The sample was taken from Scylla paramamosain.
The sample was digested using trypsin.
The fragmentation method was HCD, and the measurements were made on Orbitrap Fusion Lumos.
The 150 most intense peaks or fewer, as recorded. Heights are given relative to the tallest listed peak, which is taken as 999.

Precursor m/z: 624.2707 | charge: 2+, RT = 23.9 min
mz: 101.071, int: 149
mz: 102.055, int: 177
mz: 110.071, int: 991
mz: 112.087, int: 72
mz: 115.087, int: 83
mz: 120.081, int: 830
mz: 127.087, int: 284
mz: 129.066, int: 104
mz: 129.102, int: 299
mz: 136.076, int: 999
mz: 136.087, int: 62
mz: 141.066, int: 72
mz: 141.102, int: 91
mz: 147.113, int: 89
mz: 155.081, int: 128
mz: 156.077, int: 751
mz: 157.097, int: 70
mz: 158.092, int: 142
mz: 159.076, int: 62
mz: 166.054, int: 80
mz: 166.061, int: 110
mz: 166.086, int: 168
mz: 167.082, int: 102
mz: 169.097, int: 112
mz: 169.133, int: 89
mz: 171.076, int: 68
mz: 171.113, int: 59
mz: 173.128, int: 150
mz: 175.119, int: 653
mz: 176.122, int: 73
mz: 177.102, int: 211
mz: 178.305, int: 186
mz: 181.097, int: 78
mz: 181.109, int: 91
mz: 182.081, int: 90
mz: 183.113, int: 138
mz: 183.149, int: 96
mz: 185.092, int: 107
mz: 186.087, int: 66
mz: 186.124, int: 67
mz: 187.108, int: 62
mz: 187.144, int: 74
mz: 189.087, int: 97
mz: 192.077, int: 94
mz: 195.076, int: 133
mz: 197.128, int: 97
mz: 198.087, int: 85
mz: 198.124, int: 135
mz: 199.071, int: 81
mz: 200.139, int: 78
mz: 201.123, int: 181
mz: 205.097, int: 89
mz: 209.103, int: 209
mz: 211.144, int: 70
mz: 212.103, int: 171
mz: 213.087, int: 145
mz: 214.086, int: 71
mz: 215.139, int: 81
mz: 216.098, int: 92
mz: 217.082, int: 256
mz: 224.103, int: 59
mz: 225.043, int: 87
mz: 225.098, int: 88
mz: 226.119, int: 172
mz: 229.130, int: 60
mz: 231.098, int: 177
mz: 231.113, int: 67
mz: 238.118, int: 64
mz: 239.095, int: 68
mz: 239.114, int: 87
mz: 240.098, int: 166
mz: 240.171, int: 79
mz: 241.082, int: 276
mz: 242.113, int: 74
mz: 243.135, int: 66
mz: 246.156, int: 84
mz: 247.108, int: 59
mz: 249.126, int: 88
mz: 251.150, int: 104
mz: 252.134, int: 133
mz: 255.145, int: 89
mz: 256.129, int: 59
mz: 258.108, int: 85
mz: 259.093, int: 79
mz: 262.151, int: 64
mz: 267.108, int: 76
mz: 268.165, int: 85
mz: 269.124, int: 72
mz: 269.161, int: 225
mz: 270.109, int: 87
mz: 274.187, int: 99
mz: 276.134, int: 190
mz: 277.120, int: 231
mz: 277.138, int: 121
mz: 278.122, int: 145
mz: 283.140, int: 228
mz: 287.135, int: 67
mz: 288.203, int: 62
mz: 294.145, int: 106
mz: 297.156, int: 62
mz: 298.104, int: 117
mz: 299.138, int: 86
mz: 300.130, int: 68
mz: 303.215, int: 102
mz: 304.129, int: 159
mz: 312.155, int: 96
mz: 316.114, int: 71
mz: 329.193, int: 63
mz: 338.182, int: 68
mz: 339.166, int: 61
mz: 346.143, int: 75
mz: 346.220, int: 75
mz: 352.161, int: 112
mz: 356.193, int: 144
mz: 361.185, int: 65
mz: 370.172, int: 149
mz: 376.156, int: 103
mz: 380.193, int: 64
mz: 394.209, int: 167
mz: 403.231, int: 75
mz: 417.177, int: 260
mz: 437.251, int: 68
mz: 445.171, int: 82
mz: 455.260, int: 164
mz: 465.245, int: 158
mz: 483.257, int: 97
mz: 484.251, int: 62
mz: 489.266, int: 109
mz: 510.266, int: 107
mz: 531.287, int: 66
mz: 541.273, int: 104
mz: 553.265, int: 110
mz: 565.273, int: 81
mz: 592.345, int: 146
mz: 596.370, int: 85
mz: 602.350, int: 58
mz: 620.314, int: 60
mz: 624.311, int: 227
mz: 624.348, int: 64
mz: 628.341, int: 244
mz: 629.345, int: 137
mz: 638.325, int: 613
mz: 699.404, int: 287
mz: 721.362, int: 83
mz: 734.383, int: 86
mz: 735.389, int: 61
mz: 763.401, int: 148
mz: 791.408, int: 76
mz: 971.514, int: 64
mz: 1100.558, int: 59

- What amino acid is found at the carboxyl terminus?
  H, that is, histidine.

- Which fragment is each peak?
  156.077 -> y1 +H, 269.161 -> y2 +L, 356.193 -> y3 +S, 484.251 -> y5 +GA, 541.273 -> y6 +G, 638.325 -> y7 +P, 259.093 -> b2 +EE, 316.114 -> b3 +G, 251.150 -> y2-H2O, 338.182 -> y3-H2O, 620.314 -> y7-H2O, 721.362 -> y8-CH4SO, 241.082 -> b2-H2O, 298.104 -> b3-H2O, 445.171 -> b4-H2O, 102.055 -> a1, 231.098 -> a2, 186.087 -> int(GGA), 198.087 -> int(GAS-H2O), 212.103 -> int(PGG), 216.098 -> int(GAS), 283.140 -> int(PGGA), 370.172 -> int(PGGAS), 483.257 -> int(PGGASL), 110.071 -> immonium H, 120.081 -> immonium F

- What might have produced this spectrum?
  EEGFM(ox)PGGASLH, 99%

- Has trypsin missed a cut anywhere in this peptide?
  It has none.

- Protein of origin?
  Homogentisate 1,2-dioxygenase (O3P69_009501, A0AAW0SU86), residues 351 to 362.

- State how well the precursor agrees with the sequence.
  The theoretical value, m/z 624.2717, yields a relative error of -1.6 ppm.